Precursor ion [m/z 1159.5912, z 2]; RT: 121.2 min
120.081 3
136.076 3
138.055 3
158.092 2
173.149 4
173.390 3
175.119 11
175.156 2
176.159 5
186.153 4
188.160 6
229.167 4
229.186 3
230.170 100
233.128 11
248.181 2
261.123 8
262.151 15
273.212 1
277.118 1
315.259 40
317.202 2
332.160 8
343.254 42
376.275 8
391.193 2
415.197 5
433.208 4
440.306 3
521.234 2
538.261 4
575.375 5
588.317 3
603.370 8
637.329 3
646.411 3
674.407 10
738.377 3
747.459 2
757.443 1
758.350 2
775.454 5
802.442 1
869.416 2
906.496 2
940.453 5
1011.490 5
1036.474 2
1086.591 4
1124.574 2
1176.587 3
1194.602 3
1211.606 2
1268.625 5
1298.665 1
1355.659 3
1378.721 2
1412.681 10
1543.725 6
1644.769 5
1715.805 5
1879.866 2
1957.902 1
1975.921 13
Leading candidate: (tmt)-LPYATMGSGSLAAMTVFESR
Est. probability: 0.99
Modified residues: a TMT 6/10/11-plex tag on the N-terminus
Intensity explained: 85%
Cleavages seen: 19 of 19
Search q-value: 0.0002
Organism: Drosophila melanogaster
Residues whose order the peaks leave open: none
Peak identities: imm. F at 120.08 | imm. Y at 136.08 | y(1)-NH3 at 158.09 | y(1) at 175.12 | tag ion at 230.17 | PY-CO internal at 233.13 | PY internal at 261.12 | y(2) at 262.15 | FE internal at 277.12 | a(1) at 315.26 | PYA internal at 332.16 | b(1) at 343.25 | y(3) at 391.19 | PYAT internal at 433.21 | b(2) at 440.31 | y(4)-NH3 at 521.23 | y(4) at 538.26 | a(3) at 575.38 | b(3) at 603.37 | y(5) at 637.33 | a(4) at 646.41 | b(4) at 674.41 | y(6) at 738.38 | a(5) at 747.46 | b(5)-H2O at 757.44 | b(5) at 775.45 | y(7) at 869.42 | b(6) at 906.50 | y(8) at 940.45 | y(9) at 1011.49 | y(10) at 1124.57 | b(10)-H2O at 1176.59 | b(10) at 1194.60 | y(11) at 1211.61 | y(12) at 1268.63 | y(13) at 1355.66 | b(12) at 1378.72 | y(14) at 1412.68 | y(15) at 1543.73 | y(16) at 1644.77 | y(17) at 1715.81 | y(19)-H2O at 1957.90 | y(19) at 1975.92

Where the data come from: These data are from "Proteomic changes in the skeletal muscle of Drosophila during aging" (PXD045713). Sample species: Drosophila melanogaster. Sample conditions: run type: fraction series; strain: w1118; material: thorax (skeletal muscle), male; mixed conditions: age 1 week and 8 weeks; fraction: 11. Proteolytic enzyme: trypsin. How were the spectra acquired? On Orbitrap Fusion, using HCD.